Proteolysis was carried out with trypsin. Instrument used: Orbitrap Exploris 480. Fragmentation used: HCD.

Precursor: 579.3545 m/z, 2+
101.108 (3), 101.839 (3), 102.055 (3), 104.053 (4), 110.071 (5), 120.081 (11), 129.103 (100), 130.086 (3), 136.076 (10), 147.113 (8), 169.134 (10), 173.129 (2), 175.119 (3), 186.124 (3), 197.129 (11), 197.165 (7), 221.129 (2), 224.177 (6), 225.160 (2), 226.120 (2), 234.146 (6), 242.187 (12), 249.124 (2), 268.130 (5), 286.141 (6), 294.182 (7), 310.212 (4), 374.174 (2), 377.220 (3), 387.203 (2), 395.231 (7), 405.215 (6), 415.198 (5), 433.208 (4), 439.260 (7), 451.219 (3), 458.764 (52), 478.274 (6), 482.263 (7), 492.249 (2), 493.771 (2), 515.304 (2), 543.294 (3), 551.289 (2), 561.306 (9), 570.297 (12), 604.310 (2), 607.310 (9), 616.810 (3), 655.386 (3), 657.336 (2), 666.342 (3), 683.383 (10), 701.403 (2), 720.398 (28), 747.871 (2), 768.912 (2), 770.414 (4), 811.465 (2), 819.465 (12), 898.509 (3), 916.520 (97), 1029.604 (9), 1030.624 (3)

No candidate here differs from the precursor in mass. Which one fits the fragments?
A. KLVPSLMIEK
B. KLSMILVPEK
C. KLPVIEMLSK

The answer is KLPVIEMLSK, option C. b and y ion matches: 7 for A, 6 for B and 11 for C.

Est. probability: 0.99
Identified fragments: 147.113 y1+, 234.146 y2+, 478.274 y4+, 607.310 y5+, 720.398 y6+, 819.465 y7+, 916.520 y8+, 458.764 y8++, 1029.604 y9+, 515.304 y9++, 242.187 b2+, 129.103 y1-H2O+, 130.086 y1-NH3+, 898.509 y8-H2O+, 224.177 b2-H2O+, 225.160 b2-NH3+, 101.108 a1+, 169.134 int(PV-CO), 197.129 int(PV), 310.212 int(LPV), 374.174 int(IEM), 439.260 int(PVIE), 570.297 int(PVIEM), 683.383 int(PVIEML), 102.055 E immonium, 104.053 M immonium